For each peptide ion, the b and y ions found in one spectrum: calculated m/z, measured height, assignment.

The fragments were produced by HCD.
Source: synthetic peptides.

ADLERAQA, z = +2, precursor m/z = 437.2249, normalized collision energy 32
187.071 29 b2
218.114 3 y2
289.151 3 y3
300.155 3 b3
344.193 3 y6(2+)
445.252 27 y4
574.294 77 y5
585.299 13 b5
656.336 7 b6
687.378 100 y6
784.395 9 b7
802.405 40 y7

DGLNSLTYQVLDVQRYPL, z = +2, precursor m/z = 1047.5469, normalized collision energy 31
173.056 3 b2
229.155 100 y2
286.140 21 b3
392.218 22 y3
400.183 19 b4
487.215 29 b5
548.319 49 y4
600.299 12 b6
676.378 52 y5
701.346 14 b7
775.446 62 y6
851.942 2 b15(2+)
864.410 9 b8
890.473 74 y7
992.468 8 b9
1003.557 82 y8
1091.537 11 b10
1102.625 56 y9
1230.684 47 y10
1393.747 55 y11
1418.716 3 b13
1494.795 67 y12
1607.879 12 y13
1694.911 6 y14
1702.876 5 b15
1865.939 4 b16

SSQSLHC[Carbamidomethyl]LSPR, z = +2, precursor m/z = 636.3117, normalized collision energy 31
175.071 5 b2
175.119 9 y1
272.172 20 y2
303.130 6 b3
359.204 24 y3
385.192 29 y6(2+)
390.162 16 b4
441.734 7 y7(2+)
472.288 18 y4
485.250 18 y8(2+)
503.246 3 b5
549.280 15 y9(2+)
592.796 21 y10(2+)
632.318 65 y5
640.305 10 b6
769.377 100 y6
800.336 7 b7
882.461 28 y7
913.420 9 b8
969.493 52 y8
1000.452 7 b9
1097.552 8 y9

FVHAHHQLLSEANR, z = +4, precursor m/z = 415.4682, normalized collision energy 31
175.119 26 y1
180.603 2 y3(2+)
247.144 5 b2
286.477 3 b7(3+)
288.640 2 y5(2+)
289.162 29 y2
360.199 76 y3
365.183 11 b6(2+)
384.203 10 b3
390.877 2 b10(3+)
429.212 100 b7(2+)
455.240 5 b4
485.754 52 b8(2+)
489.242 26 y4
534.283 2 y9(2+)
542.296 6 b9(2+)
576.274 39 y5
585.812 4 b10(2+)
592.299 6 b5
689.358 2 y6
729.358 13 b6
857.417 4 b7
970.501 1 b8

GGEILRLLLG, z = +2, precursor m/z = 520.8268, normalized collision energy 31
115.050 11 b2
189.123 45 y2
244.093 30 b3
302.207 2 y3
313.685 7 b6(2+)
357.177 10 b4
370.227 17 b7(2+)
399.284 1 y7(2+)
426.769 13 b8(2+)
470.261 1 b5
483.311 3 b9(2+)
571.393 19 y5
626.362 23 b6
684.477 52 y6
739.446 49 b7
797.561 28 y7
852.530 100 b8
926.603 2 y8
965.614 2 b9

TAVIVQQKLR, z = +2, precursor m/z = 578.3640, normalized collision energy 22
173.092 32 b2
175.119 17 y1
272.160 62 b3
288.203 15 y2
385.245 31 b4
386.245 9 y6(2+)
416.298 8 y3
442.787 44 y7(2+)
484.313 16 b5
492.322 100 y8(2+)
527.840 13 y9(2+)
544.357 17 y4
612.372 4 b6
672.415 43 y5
740.430 3 b7
771.484 59 y6
868.525 4 b8
884.568 46 y7
981.609 9 b9
983.636 12 y8

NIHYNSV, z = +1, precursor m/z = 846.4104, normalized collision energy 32
365.193 100 b3
482.225 2 y4
528.257 24 b4
619.283 49 y5
642.299 13 b5
729.331 9 b6

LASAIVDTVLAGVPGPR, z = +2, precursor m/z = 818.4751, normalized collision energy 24
185.128 6 b2
272.160 10 b3
272.172 1 y2
329.193 2 y3
343.198 30 b4
426.246 100 y4
456.282 28 b5
525.314 19 y5
555.350 15 b6
582.336 70 y6
653.373 52 y7
670.377 7 b7
766.457 66 y8
771.425 10 b8
865.525 21 y9
870.493 19 b9
966.573 25 y10
983.577 10 b10
1054.614 9 b11
1081.600 70 y11
1111.636 8 b12
1180.668 81 y12
1210.704 7 b13
1293.753 17 y13
1364.778 3 b15
1451.822 4 y15

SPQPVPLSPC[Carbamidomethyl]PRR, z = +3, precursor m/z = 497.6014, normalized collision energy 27
175.119 2 y1
185.092 5 b2
313.151 4 b3
343.182 1 y5(2+)
386.698 2 y6(2+)
491.766 27 y8(2+)
541.300 4 y9(2+)
589.827 100 y10(2+)
653.856 8 y11(2+)
685.356 1 y5
982.525 1 y8

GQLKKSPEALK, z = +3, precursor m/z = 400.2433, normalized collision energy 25
147.113 28 y1
186.087 67 b2
260.197 5 y2
278.184 1 b5(2+)
279.168 74 y5(2+)
299.171 11 b3
321.700 19 b6(2+)
322.684 17 y6(2+)
331.234 16 y3
370.227 4 b7(2+)
386.732 9 y7(2+)
427.266 2 b4
434.748 6 b8(2+)
450.779 40 y8(2+)
460.277 15 y4
470.267 17 b9(2+)
507.321 100 y9(2+)
526.809 24 b10(2+)
555.361 20 b5
557.329 43 y5
642.393 13 b6
644.361 19 y6
772.456 21 y7
939.526 2 b9

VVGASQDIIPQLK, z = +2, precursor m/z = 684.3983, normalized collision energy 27
147.113 5 y1
199.144 34 b2
256.166 22 b3
260.197 5 y2
327.203 10 b4
388.255 2 y3
414.235 3 b5
485.308 100 y4
521.301 3 y9(2+)
542.293 3 b6
585.330 4 y11(2+)
598.392 16 y5
634.864 7 y12(2+)
657.320 5 b7
711.476 8 y6
770.404 9 b8
826.503 14 y7
883.488 10 b9
954.562 8 y8
1041.594 22 y9
1112.631 4 y10
1169.652 35 y11

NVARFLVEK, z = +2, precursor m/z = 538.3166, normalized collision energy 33
147.113 79 y1
214.119 20 b2
276.155 46 y2
285.156 3 b3
294.666 3 b5(2+)
351.208 8 b6(2+)
375.224 17 y3
400.742 2 b7(2+)
431.761 8 y7(2+)
441.257 11 b4
465.264 1 b8(2+)
481.295 11 y8(2+)
488.308 4 y4
588.325 15 b5
635.376 4 y5
701.409 64 b6
791.477 6 y6
800.478 100 b7
862.515 53 y7
929.520 87 b8
961.583 3 y8

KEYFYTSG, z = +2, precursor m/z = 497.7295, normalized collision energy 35
163.071 100 y2
258.145 13 b2
264.119 11 y3
416.697 2 b6(2+)
421.208 16 b3
568.277 26 b4
731.340 12 b5
832.388 5 b6